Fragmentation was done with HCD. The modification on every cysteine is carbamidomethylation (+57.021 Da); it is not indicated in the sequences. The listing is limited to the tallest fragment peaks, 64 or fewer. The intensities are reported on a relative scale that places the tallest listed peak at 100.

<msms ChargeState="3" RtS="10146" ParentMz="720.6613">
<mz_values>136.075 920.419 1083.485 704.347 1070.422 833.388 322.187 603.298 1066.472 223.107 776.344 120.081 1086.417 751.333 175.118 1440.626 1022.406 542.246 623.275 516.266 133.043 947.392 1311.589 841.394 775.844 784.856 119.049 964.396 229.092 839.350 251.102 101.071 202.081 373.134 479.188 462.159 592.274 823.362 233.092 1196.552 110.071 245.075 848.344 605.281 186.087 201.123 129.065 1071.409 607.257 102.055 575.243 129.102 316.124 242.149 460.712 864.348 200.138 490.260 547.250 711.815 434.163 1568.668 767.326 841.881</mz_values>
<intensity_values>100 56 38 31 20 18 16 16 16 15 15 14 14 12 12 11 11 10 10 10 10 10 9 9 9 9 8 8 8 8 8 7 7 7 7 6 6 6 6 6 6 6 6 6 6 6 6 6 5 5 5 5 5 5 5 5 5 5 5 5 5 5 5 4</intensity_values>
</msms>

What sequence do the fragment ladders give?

The 3+ precursor ion, m/z 720.6613, has neutral mass 2158.962 Da.

y series, read from the C-terminus, starting from water plus a proton (19.018):
y1 175.118: +156.100 = R
y2 322.187: +147.069 = F
y4 516.266: +194.079 = tentatively G + H, order unknown
y5 603.298: +87.032 = S
y6 704.347: +101.049 = T
y7 833.388: +129.041 = E
y8 920.419: +87.031 = S
y9 1083.485: +163.066 = Y
y11 1311.589: +228.104 = tentatively D + L/I, or E + V, or M + P, or N + N, order unknown
y12 1440.626: +129.037 = E
From the last y ion to the whole peptide (MH+): 719.34 = a stretch that the mass alone does not identify

Reading from the N-terminal end, the b series starts at a proton (1.007):
b2 251.102: +250.095 = tentatively S + Y, order unknown
b4 479.188: +228.086 = tentatively M + P, or N + N, order unknown
b5 592.274: +113.086 = L/I
b? 964.396: +372.122 = a stretch that the mass alone does not identify

From b 592.274, y 1440.626 and the neutral mass: 128.08 = Q
From b 964.396, y 1311.589 and the neutral mass: 115.01 = D
From b 964.396, y 1083.485 and the neutral mass: 113.10 = L/I

Combined: <250.095><228.086>LQEDLYSETS<194.079>FR. These steps give only the mass of each gap. L stands for leucine or isoleucine, which have the same mass.

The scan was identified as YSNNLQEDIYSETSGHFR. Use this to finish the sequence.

250.095 = YS (calculated 250.095)
228.086 = NN (calculated 228.086)
194.079 = GH (calculated 194.080)
The whole peptide comes to 2158.956 Da, against 2158.962 measured.

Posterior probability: 99%
Fragment assignments: 101.071 is imm. Q | 102.055 is imm. E | 110.071 is imm. H | 120.081 is imm. F | 136.075 is imm. Y | 175.118 is y1 | 202.081 is SN internal | 223.107 is a2 | 229.092 is NN internal | 233.092 is b2-H2O | 242.149 is LQ internal | 245.075 is ED internal | 251.102 is b2 | 316.124 is SNN internal | 322.187 is y2 | 373.134 is QED internal | 460.712 is y8++ | 462.159 is b4-NH3 | 479.188 is b4 | 516.266 is y4 | 542.246 is y9++ | 575.243 is b5-NH3 | 592.274 is b5 | 603.298 is y5 | 704.347 is y6 | 711.815 is y12-H2O++ | 775.844 is y13-H2O++ | 776.344 is y13-NH3++ | 784.856 is y13++ | 833.388 is y7 | 841.394 is y14++ | 920.419 is y8 | 964.396 is b8 | 1083.485 is y9 | 1311.589 is y11 | 1440.626 is y12